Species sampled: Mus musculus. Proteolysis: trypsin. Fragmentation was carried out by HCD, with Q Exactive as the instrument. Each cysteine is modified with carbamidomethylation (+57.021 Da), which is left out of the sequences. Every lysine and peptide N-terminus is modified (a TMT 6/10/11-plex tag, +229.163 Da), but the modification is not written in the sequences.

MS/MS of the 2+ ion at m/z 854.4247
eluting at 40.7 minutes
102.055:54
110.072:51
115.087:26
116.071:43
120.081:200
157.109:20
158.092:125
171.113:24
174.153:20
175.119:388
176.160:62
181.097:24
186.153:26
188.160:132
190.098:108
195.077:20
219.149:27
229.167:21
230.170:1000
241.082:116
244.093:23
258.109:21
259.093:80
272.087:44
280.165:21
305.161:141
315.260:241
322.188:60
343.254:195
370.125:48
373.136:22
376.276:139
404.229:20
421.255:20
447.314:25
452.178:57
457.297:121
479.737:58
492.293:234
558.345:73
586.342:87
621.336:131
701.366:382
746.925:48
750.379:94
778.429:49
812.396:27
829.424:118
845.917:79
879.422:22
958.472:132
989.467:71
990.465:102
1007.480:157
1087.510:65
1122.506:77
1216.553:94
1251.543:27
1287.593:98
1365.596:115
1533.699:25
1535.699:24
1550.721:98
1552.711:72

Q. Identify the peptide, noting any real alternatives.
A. INEDQEEEAVFR (near certain, 99%)

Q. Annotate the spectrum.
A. 102.055 E immonium; 120.081 F immonium; 157.109 y1-H2O; 158.092 y1-NH3; 171.113 AV internal; 175.119 y1; 230.170 whole tag; 241.082 EE-H2O internal; 244.093 NE internal; 258.109 QE internal; 259.093 EE internal; 305.161 y2-NH3; 315.260 a1; 322.188 y2; 343.254 b1; 373.136 EDQ internal; 404.229 y3-NH3; 421.255 y3; 457.297 b2; 492.293 y4; 558.345 a3; 586.342 b3; 621.336 y5; 701.366 b4; 750.379 y6; 812.396 b5-NH3; 829.424 b5; 845.917 p-NH3++; 879.422 y7; 958.472 b6; 989.467 y8-H2O; 1007.480 y8; 1087.510 b7; 1122.506 y9; 1216.553 b8; 1251.543 y10; 1287.593 b9; 1365.596 y11